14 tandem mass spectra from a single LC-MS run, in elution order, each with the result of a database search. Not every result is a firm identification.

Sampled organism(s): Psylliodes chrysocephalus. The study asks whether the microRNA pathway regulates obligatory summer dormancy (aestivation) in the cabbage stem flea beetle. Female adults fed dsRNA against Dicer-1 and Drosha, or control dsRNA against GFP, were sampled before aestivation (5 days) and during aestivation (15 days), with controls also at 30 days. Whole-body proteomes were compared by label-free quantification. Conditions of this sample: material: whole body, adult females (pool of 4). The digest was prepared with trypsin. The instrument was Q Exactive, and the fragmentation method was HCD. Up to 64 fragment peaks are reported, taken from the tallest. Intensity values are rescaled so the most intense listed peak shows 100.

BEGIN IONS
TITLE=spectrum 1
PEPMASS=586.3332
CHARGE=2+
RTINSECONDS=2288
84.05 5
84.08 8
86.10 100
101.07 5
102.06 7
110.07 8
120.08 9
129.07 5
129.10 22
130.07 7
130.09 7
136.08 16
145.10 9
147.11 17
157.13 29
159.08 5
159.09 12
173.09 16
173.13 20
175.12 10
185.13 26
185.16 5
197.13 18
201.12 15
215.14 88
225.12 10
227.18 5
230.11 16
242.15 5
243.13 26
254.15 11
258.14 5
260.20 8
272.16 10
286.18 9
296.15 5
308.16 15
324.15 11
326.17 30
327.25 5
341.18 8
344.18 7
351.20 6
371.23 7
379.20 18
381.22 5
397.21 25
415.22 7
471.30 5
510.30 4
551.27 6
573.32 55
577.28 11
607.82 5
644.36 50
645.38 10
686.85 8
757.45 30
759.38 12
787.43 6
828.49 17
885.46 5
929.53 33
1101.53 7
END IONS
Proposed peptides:
- EITALAPS[Formyl]TIK	60%
- EITALAPST[Formyl]IK	25%
Fragment assignments under the best match:
* 84.05 = E-H2O immonium
* 84.08 = K-NH3 immonium
* 86.10 = L/I immonium
* 102.06 = a1+
* 129.10 = y1-H2O+
* 130.09 = y1-NH3+
* 145.10 = internal TA-CO
* 147.11 = y1+
* 157.13 = internal AL-CO
* 173.09 = internal TA
* 185.13 = internal AL
* 215.14 = a2+
* 225.12 = b2-H2O+
* 243.13 = b2+
* 260.20 = y2+
* 286.18 = internal ITA
* 326.17 = b3-H2O+
* 344.18 = b3+
* 397.21 = b4-H2O+
* 415.22 = b4+
* 510.30 = b5-H2O+
* 573.32 = y5+
* 644.36 = y6+
* 757.45 = y7+
* 828.49 = y8+
* 929.53 = y9+

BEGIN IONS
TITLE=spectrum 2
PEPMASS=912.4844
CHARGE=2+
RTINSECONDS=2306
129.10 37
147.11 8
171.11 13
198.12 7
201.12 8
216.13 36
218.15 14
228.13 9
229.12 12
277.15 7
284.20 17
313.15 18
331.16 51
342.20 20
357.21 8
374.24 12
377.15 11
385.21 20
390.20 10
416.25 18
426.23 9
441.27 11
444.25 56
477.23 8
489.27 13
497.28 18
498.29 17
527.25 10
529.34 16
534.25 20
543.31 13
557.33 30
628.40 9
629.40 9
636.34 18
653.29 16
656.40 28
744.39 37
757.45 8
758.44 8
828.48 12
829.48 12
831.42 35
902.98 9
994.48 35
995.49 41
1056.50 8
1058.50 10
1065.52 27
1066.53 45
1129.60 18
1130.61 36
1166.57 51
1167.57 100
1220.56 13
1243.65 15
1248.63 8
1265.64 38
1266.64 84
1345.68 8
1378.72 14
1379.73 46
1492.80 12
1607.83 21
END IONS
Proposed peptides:
- SKDIIVTAYSPLGSGDAK as its M+2 isotope	99%
Fragment assignments:
* 129.10 = y1-H2O+
* 147.11 = y1+
* 171.11 = internal LG
* 198.12 = b2-H2O+
* 201.12 = y2-NH3+
* 216.13 = b2+
* 218.15 = y2+
* 229.12 = internal DI
* 313.15 = b3-H2O+
* 331.16 = b3+
* 342.20 = internal DII
* 357.21 = internal KDI
* 390.20 = y4+
* 416.25 = a4+
* 426.23 = b4-H2O+
* 441.27 = internal DIIV
* 444.25 = b4+
* 477.23 = y5+
* 527.25 = internal PLGSGD
* 529.34 = a5+
* 534.25 = y6+
* 557.33 = b5+
* 628.40 = a6+
* 629.40 = a6+ iso1
* 636.34 = b12-NH3++
* 656.40 = b6+
* 744.39 = y8+
* 757.45 = b7+
* 758.44 = b7+ iso1
* 828.48 = b8+
* 829.48 = b8+ iso1
* 831.42 = y9+
* 902.98 = prec-NH3++
* 994.48 = y10+
* 995.49 = y10+ iso1
* 1065.52 = y11+
* 1066.53 = y11+ iso1
* 1166.57 = y12+
* 1167.57 = y12+ iso1
* 1265.64 = y13+
* 1266.64 = y13+ iso1
* 1378.72 = y14+
* 1379.73 = y14+ iso1

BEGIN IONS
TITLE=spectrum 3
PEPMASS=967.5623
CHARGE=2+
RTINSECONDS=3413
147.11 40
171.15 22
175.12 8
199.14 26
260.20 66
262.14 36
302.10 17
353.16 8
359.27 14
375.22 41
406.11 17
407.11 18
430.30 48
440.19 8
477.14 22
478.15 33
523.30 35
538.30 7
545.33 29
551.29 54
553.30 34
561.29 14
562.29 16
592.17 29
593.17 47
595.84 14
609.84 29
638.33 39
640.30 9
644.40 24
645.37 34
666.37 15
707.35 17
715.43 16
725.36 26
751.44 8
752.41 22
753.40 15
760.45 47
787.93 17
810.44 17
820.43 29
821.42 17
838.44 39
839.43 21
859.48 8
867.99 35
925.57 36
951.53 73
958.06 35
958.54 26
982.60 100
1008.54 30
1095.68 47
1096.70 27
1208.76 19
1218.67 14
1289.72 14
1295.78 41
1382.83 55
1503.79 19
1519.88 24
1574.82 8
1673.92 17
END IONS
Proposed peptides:
- VVSQHSSLLGPLAVDAVLK as its M+1 isotope	99%
Fragment assignments:
* 147.11 = y1+
* 171.15 = a2+
* 199.14 = b2+
* 260.20 = y2+
* 353.16 = internal SQH
* 359.27 = y3+
* 430.30 = y4+
* 440.19 = internal SQHS
* 523.30 = a5+
* 545.33 = y5+
* 551.29 = b5+
* 553.30 = b11++
* 609.84 = b12++
* 638.33 = b6+
* 644.40 = y6+
* 645.37 = b13++
* 707.35 = b7-H2O+
* 715.43 = y7+
* 725.36 = b7+
* 751.44 = y15-H2O++
* 752.41 = b15++
* 760.45 = y15++
* 787.93 = b16++
* 820.43 = b8-H2O+
* 821.42 = b8-NH3+
* 838.44 = b8+
* 859.48 = y17-NH3++
* 867.99 = y17++
* 925.57 = y9+
* 951.53 = b9+
* 958.06 = prec-H2O++
* 958.54 = prec-NH3++
* 982.60 = y10+
* 1008.54 = b10+
* 1095.68 = y11+
* 1208.76 = y12+
* 1218.67 = b12+
* 1289.72 = b13+
* 1295.78 = y13+
* 1382.83 = y14+
* 1503.79 = b15+
* 1519.88 = y15+
* 1673.92 = b17+

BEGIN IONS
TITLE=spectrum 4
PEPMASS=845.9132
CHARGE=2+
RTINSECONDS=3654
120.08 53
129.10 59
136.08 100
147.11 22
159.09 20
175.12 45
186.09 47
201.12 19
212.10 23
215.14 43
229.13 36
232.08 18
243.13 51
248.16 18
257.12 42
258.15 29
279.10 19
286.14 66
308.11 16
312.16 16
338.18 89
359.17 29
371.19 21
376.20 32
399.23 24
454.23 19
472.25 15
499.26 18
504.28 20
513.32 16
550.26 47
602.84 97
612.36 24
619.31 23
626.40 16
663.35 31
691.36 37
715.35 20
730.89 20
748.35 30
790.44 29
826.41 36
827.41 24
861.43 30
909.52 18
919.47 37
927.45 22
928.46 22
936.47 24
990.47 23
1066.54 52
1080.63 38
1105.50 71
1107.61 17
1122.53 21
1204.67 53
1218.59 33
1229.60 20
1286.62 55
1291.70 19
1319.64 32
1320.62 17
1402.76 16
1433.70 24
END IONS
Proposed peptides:
- GAGAFGYFEVTNDITK as its M+1 isotope	99%
Fragment assignments:
* 120.08 = F immonium
* 129.10 = y1-H2O+
* 136.08 = Y immonium
* 147.11 = y1+
* 186.09 = b3+
* 229.13 = a4+
* 248.16 = y2+
* 257.12 = b4+
* 691.36 = y6+
* 790.44 = y7+
* 919.47 = y8+
* 1066.54 = y9+
* 1229.60 = y10+
* 1286.62 = y11+
* 1433.70 = y12+

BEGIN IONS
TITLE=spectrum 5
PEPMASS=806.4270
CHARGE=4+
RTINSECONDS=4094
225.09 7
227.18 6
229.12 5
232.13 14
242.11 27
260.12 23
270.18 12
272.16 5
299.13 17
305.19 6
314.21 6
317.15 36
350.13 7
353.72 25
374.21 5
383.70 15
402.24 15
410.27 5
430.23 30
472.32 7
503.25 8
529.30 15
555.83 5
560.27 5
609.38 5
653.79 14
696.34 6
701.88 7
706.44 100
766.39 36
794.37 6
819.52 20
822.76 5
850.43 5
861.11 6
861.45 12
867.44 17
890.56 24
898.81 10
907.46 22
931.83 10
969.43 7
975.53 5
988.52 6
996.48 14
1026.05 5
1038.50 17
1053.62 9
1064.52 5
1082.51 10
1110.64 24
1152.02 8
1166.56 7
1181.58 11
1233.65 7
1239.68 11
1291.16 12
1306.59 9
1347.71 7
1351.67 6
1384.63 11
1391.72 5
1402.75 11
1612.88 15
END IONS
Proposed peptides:
- [Carbamidomethyl]-TTGIVLDSGDGVTHTVPIYEGYALPHAILR	75%
Fragment assignments:
* 227.18 = internal IL
* 229.12 = internal LD
* 232.13 = a2+
* 242.11 = b2-H2O+
* 260.12 = b2+
* 270.18 = internal GIV
* 272.16 = internal TGI
* 299.13 = b3-H2O+
* 305.19 = y5++
* 317.15 = b3+
* 350.13 = internal YEG
* 353.72 = y6++
* 374.21 = internal PIY
* 402.24 = a4+
* 410.27 = y7++
* 430.23 = b4+
* 472.32 = y4+
* 503.25 = internal PIYE
* 529.30 = b5+
* 555.83 = y10++
* 560.27 = internal PIYEG
* 609.38 = y5+
* 701.88 = y12++
* 706.44 = y6+
* 819.52 = y7+
* 822.76 = y23+++
* 861.11 = y24+++
* 861.45 = y24+++ iso1
* 890.56 = y8+
* 898.81 = y25+++
* 931.83 = y26+++
* 975.53 = y17++
* 988.52 = y28+++
* 1026.05 = y18++
* 1053.62 = y9+
* 1110.64 = y10+
* 1233.65 = y23++
* 1239.68 = y11+
* 1291.16 = y24++
* 1347.71 = y25++
* 1402.75 = y12+
* 1612.88 = y14+

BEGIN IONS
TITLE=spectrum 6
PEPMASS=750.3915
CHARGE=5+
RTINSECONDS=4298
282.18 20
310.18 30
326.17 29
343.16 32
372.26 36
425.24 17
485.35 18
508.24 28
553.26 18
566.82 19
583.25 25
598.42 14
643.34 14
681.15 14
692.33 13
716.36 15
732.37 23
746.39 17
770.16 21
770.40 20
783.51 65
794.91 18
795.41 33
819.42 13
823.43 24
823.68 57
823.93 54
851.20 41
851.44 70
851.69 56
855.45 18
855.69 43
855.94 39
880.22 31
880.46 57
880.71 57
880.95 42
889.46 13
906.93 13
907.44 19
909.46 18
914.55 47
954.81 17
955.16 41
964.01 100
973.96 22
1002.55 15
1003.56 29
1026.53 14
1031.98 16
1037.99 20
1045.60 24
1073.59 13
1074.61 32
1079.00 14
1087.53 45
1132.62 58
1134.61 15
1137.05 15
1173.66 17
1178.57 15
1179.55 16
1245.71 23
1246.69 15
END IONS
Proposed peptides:
- EVVQDVTLHDLDAANAKPQGGQDVLSMMGQLLKPK as its M+2 isotope	80%
- EVVQDVTLHDLDAAN[Deamidated]AKPQGGQDVLSMMGQLLKPK as its M+1 isotope	5%
Fragment assignments under the best match:
* 310.18 = b3-H2O+
* 343.16 = internal VQD
* 372.26 = y3+
* 485.35 = y4+
* 553.26 = b5-H2O+
* 566.82 = y10++
* 583.25 = internal PQGGQD
* 598.42 = y5+
* 746.39 = prec-H2O^5
* 783.51 = y7+
* 914.55 = y8+
* 964.01 = y18++
* 1045.60 = y9+
* 1132.62 = y10+
* 1245.71 = y11+

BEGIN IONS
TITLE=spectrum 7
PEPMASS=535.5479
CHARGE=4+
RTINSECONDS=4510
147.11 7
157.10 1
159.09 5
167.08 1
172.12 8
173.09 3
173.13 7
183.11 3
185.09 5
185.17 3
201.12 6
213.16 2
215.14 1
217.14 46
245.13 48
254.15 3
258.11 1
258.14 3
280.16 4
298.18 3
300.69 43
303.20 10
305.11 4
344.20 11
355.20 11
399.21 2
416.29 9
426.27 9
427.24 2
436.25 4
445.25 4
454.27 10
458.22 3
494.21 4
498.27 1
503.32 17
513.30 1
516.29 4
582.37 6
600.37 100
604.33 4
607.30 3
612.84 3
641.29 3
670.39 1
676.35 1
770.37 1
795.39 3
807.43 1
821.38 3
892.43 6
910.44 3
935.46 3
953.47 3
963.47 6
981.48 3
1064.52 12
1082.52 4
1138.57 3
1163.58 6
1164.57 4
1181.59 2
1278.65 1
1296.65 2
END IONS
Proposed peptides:
- MLVTAADVIHSWTIPSLGVK as its M+1 isotope	99%
Fragment assignments:
* 147.11 = y1+
* 157.10 = internal GV
* 159.09 = W immonium
* 167.08 = internal PS-H2O
* 173.09 = internal TA
* 173.13 = internal VT-CO
* 183.11 = internal VT-H2O
* 185.09 = internal PS
* 185.17 = internal LV-CO
* 201.12 = internal VT
* 213.16 = internal LV
* 215.14 = internal TI
* 217.14 = a2+
* 245.13 = b2+
* 258.11 = internal AAD
* 258.14 = internal SLG
* 280.16 = internal IPS-H2O
* 298.18 = internal IPS
* 300.69 = y6++
* 303.20 = y3+
* 344.20 = b3+
* 355.20 = internal PSLG
* 416.29 = y4+
* 427.24 = b4-H2O+
* 445.25 = b4+
* 454.27 = internal PSLGV
* 498.27 = b5-H2O+
* 503.32 = y5+
* 516.29 = b5+
* 600.37 = y6+
* 604.33 = y11-NH3++
* 612.84 = y11++

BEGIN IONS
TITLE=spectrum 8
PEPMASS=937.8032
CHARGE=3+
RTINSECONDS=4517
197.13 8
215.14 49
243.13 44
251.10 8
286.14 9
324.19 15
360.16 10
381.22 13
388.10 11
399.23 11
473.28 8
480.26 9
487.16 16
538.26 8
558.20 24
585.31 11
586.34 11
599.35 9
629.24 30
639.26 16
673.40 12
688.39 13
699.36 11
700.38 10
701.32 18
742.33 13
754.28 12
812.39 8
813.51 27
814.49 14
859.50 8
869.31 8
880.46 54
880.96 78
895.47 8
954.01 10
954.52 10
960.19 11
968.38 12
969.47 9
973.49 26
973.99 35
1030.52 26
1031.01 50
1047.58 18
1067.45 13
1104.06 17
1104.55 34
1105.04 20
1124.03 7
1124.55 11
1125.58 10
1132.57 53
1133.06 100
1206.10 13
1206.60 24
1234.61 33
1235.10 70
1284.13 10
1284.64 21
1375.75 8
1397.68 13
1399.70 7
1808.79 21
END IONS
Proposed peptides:
- EIVGFGFN[Deamidated]GEPNYVDRSDFPLPAIR as its M+1 isotope	70%
- EIVGFGFNGEPN[Deamidated]YVDRSDFPLPAIR as its M+1 isotope	15%
- EIVGFGFNGEPNYVDRSDFPLPAIR as its M+2 isotope	5%
Fragment assignments under the best match:
* 215.14 = a2+
* 243.13 = b2+
* 324.19 = b3-H2O+
* 360.16 = internal DFP
* 381.22 = b4-H2O+
* 399.23 = b4+
* 585.31 = b6-H2O+
* 586.34 = y10++
* 813.51 = y7+
* 880.46 = y15++
* 880.96 = y15++ iso1
* 973.49 = y17++
* 973.99 = y17++ iso1
* 1031.01 = y18++
* 1104.55 = y19++
* 1124.03 = y20-H2O++
* 1124.55 = y20-NH3++
* 1133.06 = y20++
* 1206.60 = y21++
* 1235.10 = y22++
* 1284.64 = y23++

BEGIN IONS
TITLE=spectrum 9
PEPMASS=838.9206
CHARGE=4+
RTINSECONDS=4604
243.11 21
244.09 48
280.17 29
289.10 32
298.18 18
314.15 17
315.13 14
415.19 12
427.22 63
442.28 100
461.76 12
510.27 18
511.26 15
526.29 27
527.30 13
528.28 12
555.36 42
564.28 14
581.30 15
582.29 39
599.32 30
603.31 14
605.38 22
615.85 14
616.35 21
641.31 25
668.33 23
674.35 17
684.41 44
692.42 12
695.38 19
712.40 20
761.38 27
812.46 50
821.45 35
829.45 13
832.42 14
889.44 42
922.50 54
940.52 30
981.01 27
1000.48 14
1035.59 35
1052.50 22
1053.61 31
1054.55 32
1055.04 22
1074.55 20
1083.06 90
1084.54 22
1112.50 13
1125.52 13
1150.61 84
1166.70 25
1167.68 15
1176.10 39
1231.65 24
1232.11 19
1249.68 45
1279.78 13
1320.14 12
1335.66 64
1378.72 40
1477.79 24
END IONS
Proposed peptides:
- NAGATLAIC[Carbamidomethyl]QWGFDDEANHLLLQQELPAVR as its M+2 isotope	99%
Fragment assignments:
* 243.11 = b3+
* 289.10 = internal C[Carbamidomethyl]Q
* 314.15 = b4+
* 315.13 = internal EAN
* 415.19 = b5+
* 442.28 = y4+
* 461.76 = y8-H2O++
* 510.27 = b6-H2O+
* 511.26 = b6-NH3+
* 527.30 = y9++
* 528.28 = b6+
* 555.36 = y5+
* 581.30 = b7-H2O+
* 582.29 = b7-NH3+
* 599.32 = b7+
* 684.41 = y6+
* 695.38 = b8-NH3+
* 712.40 = b8+
* 812.46 = y7+
* 922.50 = y8-H2O+
* 940.52 = y8+
* 981.01 = y17++
* 1000.48 = b10+
* 1035.59 = y9-H2O+
* 1053.61 = y9+
* 1054.55 = y18++
* 1074.55 = y19-NH3++
* 1083.06 = y19++
* 1166.70 = y10+
* 1176.10 = y20++
* 1279.78 = y11+
* 1320.14 = y22++

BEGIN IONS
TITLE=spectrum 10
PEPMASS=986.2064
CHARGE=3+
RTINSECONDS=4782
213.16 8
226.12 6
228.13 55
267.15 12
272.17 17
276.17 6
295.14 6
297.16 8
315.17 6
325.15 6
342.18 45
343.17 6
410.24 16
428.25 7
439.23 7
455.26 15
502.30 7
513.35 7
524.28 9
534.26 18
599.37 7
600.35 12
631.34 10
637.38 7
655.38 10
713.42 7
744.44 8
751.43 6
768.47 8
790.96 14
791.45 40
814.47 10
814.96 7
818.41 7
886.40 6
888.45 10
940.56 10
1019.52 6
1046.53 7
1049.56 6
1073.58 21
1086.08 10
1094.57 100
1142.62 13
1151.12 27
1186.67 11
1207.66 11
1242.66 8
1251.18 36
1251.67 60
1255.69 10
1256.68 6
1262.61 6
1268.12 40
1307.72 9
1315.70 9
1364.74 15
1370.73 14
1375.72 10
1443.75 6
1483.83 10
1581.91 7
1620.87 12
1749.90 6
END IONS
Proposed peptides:
- NINISLLPQNVEHLDLSDNLLSQIPR as its M+1 isotope	99%
Fragment assignments:
* 226.12 = internal PQ
* 228.13 = b2+
* 272.17 = y2+
* 297.16 = internal NIS-H2O
* 315.17 = internal NIS
* 325.15 = b3-NH3+
* 342.18 = b3+
* 428.25 = internal INIS
* 455.26 = b4+
* 524.28 = b5-H2O+
* 600.35 = y5+
* 655.38 = b6+
* 751.43 = b7-NH3+
* 768.47 = b7+
* 940.56 = y8+
* 1094.57 = y19++
* 1142.62 = y10+
* 1151.12 = y20++
* 1207.66 = y21++
* 1242.66 = y22-NH3++
* 1251.18 = y22++
* 1251.67 = y22++ iso1
* 1255.69 = y11+
* 1307.72 = y23++
* 1364.74 = y24++
* 1370.73 = y12+
* 1483.83 = y13+
* 1620.87 = y14+
* 1749.90 = y15+

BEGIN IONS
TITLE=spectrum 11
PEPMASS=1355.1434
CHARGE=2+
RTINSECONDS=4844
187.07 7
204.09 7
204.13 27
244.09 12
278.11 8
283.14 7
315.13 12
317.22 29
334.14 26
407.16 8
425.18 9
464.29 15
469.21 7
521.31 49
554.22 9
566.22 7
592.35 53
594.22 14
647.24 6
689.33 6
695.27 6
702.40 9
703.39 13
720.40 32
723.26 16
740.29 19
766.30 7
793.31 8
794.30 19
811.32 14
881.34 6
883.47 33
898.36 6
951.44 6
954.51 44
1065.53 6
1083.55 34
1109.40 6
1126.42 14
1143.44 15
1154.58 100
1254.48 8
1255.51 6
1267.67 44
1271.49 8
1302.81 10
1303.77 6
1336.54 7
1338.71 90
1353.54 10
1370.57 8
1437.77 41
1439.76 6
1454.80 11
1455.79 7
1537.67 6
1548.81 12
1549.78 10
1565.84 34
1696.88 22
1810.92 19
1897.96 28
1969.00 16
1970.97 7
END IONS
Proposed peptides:
- GEFYNEASNMQVAIAEAYQAGFLGK as its M+1 isotope	99%
Fragment assignments:
* 187.07 = b2+
* 204.13 = y2+
* 244.09 = internal NE
* 278.11 = internal YN
* 315.13 = internal NEA
* 317.22 = y3+
* 334.14 = b3+
* 407.16 = internal YNE
* 425.18 = internal FYN
* 464.29 = y4+
* 521.31 = y5+
* 554.22 = internal EFYN
* 592.35 = y6+
* 594.22 = b5-NH3+
* 720.40 = y7+
* 723.26 = b6-NH3+
* 740.29 = b6+
* 793.31 = b7-H2O+
* 794.30 = b7-NH3+
* 811.32 = b7+
* 881.34 = b8-NH3+
* 883.47 = y8+
* 898.36 = b8+
* 954.51 = y9+
* 1065.53 = y10-H2O+
* 1083.55 = y10+
* 1126.42 = b10-NH3+
* 1143.44 = b10+
* 1154.58 = y11+
* 1254.48 = b11-NH3+
* 1267.67 = y12+
* 1271.49 = b11+
* 1338.71 = y13+
* 1353.54 = b12-NH3+
* 1370.57 = b12+
* 1437.77 = y14+
* 1537.67 = b14-NH3+
* 1548.81 = y15-NH3+
* 1565.84 = y15+
* 1696.88 = y16+
* 1810.92 = y17+
* 1897.96 = y18+
* 1969.00 = y19+

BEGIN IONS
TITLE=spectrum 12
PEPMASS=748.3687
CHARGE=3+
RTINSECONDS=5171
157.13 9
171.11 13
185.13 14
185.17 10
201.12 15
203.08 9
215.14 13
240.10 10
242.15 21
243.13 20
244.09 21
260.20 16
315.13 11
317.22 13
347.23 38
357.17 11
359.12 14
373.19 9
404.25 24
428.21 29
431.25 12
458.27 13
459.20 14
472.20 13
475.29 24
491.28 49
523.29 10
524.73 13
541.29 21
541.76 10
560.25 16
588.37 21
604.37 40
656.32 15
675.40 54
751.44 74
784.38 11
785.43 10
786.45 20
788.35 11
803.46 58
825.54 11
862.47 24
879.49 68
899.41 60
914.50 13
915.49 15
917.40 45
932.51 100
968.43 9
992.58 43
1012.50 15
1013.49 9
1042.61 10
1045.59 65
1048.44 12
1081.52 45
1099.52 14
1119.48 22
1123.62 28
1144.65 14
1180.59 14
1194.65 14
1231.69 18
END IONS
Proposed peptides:
- VAMQDATAQ[Deamidated]MAMLQFISSGLK as its M+1 isotope	70%
- VAMQ[Deamidated]DATAQMAMLQFISSGLK as its M+1 isotope	20%
Fragment assignments under the best match:
* 171.11 = b2+
* 260.20 = y2+
* 315.13 = internal QDA
* 317.22 = y3+
* 373.19 = internal MLQ
* 404.25 = y4+
* 431.25 = y8-H2O++
* 491.28 = y5+
* 604.37 = y6+
* 751.44 = y7+
* 788.35 = b8+
* 862.47 = y8-NH3+
* 879.49 = y8+
* 917.40 = b9+
* 992.58 = y9+
* 1048.44 = b10+
* 1119.48 = b11+
* 1123.62 = y10+
* 1194.65 = y11+

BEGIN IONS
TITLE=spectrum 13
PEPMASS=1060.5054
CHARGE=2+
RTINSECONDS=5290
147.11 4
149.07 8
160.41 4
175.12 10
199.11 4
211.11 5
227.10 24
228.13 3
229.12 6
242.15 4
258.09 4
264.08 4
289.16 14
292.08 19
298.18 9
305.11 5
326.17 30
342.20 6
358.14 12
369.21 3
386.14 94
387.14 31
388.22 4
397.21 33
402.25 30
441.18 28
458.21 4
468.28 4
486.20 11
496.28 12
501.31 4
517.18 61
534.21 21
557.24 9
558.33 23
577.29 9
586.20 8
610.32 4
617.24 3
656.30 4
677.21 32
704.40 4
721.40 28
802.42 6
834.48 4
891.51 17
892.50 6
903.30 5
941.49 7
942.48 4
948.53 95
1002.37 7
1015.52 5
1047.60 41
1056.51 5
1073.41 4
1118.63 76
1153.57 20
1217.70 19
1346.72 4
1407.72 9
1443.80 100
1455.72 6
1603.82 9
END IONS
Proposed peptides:
- C[Pyro-carbamidomethyl]EIMC[Carbamidomethyl]PEVAVGGIYGVLNR	70%
Fragment assignments:
* 175.12 = y1+
* 199.11 = internal PE-CO
* 211.11 = internal EV-H2O
* 227.10 = internal PE
* 228.13 = internal LN
* 229.12 = internal EV
* 258.09 = internal C[Carbamidomethyl]P
* 264.08 = internal MC[Carbamidomethyl]-CO
* 289.16 = y2+
* 292.08 = internal MC[Carbamidomethyl]
* 326.17 = internal PEV
* 358.14 = a3+
* 386.14 = b3+
* 387.14 = internal C[Carbamidomethyl]PE
* 397.21 = internal PEVA
* 402.25 = y3+
* 486.20 = internal C[Carbamidomethyl]PEV
* 496.28 = internal PEVAV
* 501.31 = y4+
* 517.18 = b4+
* 534.21 = internal EIMC[Carbamidomethyl]
* 558.33 = y5+
* 677.21 = b5+
* 721.40 = y6+
* 802.42 = y15++
* 834.48 = y7+
* 891.51 = y8+
* 903.30 = b7+
* 948.53 = y9+
* 1002.37 = b8+
* 1047.60 = y10+
* 1073.41 = b9+
* 1118.63 = y11+
* 1217.70 = y12+
* 1443.80 = y14+
* 1603.82 = y15+

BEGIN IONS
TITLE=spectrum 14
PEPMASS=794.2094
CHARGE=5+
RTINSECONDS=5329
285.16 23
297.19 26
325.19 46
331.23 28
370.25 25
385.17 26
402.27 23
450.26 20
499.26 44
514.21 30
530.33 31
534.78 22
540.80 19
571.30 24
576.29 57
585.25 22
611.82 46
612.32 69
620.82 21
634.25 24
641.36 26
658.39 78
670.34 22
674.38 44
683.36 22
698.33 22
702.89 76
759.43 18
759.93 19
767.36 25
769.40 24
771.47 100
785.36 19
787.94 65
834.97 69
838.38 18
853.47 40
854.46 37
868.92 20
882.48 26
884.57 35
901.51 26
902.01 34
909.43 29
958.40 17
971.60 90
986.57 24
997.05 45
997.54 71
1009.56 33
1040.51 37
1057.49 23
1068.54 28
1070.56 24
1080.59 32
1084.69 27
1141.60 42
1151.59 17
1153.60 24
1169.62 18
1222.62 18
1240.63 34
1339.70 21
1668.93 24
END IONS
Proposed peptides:
- VIHTNFGLDATAVGDEGGFAPN[Deamidated]IPSAEEALSLIQQAIAK as its M+1 isotope	55%
- VIHTNFGLDATAVGDEGGFAPNIPSAEEALSLIQQAIAK as its M+2 isotope	30%
Fragment assignments under the best match:
* 331.23 = y3+
* 385.17 = internal PSAE
* 402.27 = y4+
* 499.26 = b9++
* 530.33 = y5+
* 534.78 = b10++
* 576.29 = b11-H2O++
* 585.25 = internal PSAEEA
* 611.82 = b12-H2O++
* 612.32 = b12-H2O++ iso1
* 620.82 = b12++
* 641.36 = y6-NH3+
* 658.39 = y6+
* 670.34 = b13++
* 769.40 = b7+
* 771.47 = y7+
* 834.97 = y16++
* 868.92 = b18-H2O++
* 882.48 = b8+
* 884.57 = y8+
* 971.60 = y9+
* 997.54 = y19++
* 1068.54 = b10+
* 1084.69 = y10+
* 1151.59 = b11-H2O+
* 1222.62 = b12-H2O+
* 1240.63 = b12+
* 1339.70 = b13+
* 1668.93 = y16+